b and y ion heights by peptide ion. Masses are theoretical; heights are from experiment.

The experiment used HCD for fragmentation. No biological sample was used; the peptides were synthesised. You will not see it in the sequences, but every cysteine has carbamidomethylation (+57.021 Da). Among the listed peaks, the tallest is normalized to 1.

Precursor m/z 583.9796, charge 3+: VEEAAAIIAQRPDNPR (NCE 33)
175.119=0.066 = y(1)
229.118=0.331 = b(2)
358.161=0.077 = b(3)
386.215=0.254 = y(3)
477.249=0.059 = y(8)²⁺
533.791=0.189 = y(9)²⁺
590.333=0.191 = y(10)²⁺
598.294=0.045 = y(5)
625.349=0.022 = b(12)²⁺
625.852=0.363 = y(11)²⁺
661.370=0.431 = y(12)²⁺
696.889=0.530 = y(13)²⁺
761.410=1.000 = y(14)²⁺
825.932=0.310 = y(15)²⁺

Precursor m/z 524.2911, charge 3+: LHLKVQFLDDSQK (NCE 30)
147.113=0.226 = y(1)
251.150=0.958 = b(2)
275.171=0.036 = y(2)
296.202=0.013 = b(5)²⁺
353.174=0.036 = y(6)²⁺
360.232=0.019 = b(6)²⁺
362.203=0.304 = y(3)
364.234=0.181 = b(3)
426.709=0.027 = y(7)²⁺
433.766=0.124 = b(7)²⁺
477.230=0.236 = y(4)
490.308=0.045 = b(8)²⁺
490.738=0.012 = y(8)²⁺
492.329=0.039 = b(4)
540.272=0.020 = y(9)²⁺
547.821=0.104 = b(9)²⁺
591.398=0.056 = b(5)
592.257=0.564 = y(5)
604.320=0.231 = y(10)²⁺
605.335=0.203 = b(10)²⁺
648.851=0.070 = b(11)²⁺
660.862=1.000 = y(11)²⁺
705.341=0.429 = y(6)
712.880=0.031 = b(12)²⁺
719.456=0.068 = b(6)
729.391=0.265 = y(12)²⁺
852.410=0.394 = y(7)
866.525=0.050 = b(7)
979.609=0.022 = b(8)
980.468=0.099 = y(8)
1079.537=0.238 = y(9)
1207.632=0.036 = y(10)
1296.695=0.010 = b(11)

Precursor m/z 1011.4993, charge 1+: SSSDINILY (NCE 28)
175.071=0.039 = b(2)
182.081=0.004 = y(1)
262.103=0.007 = b(3)
295.165=0.107 = y(2)
377.130=0.398 = b(4)
408.249=0.009 = y(3)
490.214=0.372 = b(5)
522.292=0.032 = y(4)
604.257=0.643 = b(6)
635.376=0.003 = y(5)
717.341=1.000 = b(7)
830.425=0.169 = b(8)